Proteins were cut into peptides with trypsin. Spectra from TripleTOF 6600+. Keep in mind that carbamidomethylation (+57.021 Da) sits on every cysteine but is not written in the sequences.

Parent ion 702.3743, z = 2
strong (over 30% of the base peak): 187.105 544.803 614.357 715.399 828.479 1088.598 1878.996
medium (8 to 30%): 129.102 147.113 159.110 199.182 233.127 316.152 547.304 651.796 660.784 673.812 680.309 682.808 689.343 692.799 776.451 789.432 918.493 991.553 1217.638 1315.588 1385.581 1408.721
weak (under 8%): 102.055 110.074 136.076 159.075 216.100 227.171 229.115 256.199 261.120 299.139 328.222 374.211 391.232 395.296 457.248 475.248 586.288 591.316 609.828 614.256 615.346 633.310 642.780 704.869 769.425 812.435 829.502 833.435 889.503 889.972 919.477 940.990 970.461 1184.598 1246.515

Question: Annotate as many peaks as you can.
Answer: 147.113 = y1; 614.357 = y5; 715.399 = y6; 828.479 = y7; 991.553 = y8; 1088.598 = y9; 544.803 = y9++; 1217.638 = y10; 187.105 = b2; 316.152 = b3; 689.343 = b6; 129.102 = y1-H2O; 159.110 = a2; 102.055 = imm(E); 136.076 = imm(Y)

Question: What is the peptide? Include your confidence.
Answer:
* SVEPYLTPEQLK (prob. 0.99)

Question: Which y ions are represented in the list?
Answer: y1, y5, y6, y7, y8, y9 and y10.